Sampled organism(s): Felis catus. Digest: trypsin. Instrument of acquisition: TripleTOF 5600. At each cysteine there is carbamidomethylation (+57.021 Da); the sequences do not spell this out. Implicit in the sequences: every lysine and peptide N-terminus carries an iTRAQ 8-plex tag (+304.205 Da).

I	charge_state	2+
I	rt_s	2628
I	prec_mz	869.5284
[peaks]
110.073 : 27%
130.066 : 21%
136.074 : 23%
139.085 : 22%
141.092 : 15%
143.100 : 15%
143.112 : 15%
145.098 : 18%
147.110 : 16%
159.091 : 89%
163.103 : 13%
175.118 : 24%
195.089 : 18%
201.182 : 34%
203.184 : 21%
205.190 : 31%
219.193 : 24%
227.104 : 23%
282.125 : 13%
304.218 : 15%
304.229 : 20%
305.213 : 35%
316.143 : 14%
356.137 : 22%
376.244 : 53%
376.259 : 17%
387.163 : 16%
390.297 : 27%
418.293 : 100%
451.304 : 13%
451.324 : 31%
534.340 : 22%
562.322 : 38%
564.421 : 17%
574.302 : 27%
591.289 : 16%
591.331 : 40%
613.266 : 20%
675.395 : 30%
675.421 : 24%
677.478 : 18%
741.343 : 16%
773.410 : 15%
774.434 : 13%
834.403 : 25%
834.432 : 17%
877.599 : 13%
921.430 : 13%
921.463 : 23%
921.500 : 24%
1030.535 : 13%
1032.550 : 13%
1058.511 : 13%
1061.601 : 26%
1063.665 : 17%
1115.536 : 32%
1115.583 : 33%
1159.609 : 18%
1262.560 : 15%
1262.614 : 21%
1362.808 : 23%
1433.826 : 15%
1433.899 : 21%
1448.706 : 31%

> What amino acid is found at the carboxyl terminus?
Lysine, i.e. K.

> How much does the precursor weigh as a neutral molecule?
1737.042 Da, obtained as 2 × (m/z − 1.00728).

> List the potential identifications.
AWLWAEILK
Estimated confidence: 0.95

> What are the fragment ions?
y_1 = 451.324, y_3 = 677.478, y_6 = 1063.665, y_8 = 1362.808, b_1 = 376.244, b_2 = 562.322, b_3 = 675.421, a_2 = 534.340, imm W = 159.091, tag ion = 305.213

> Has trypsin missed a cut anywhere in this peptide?
None present.

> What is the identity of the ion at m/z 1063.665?
m/z 1063.665: y_6, the last 6 residues (WAEILK), charge 1+.

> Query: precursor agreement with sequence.
Since the calculated m/z is 869.5292, the error works out to -0.9 ppm.

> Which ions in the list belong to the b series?
b1, b2 and b3.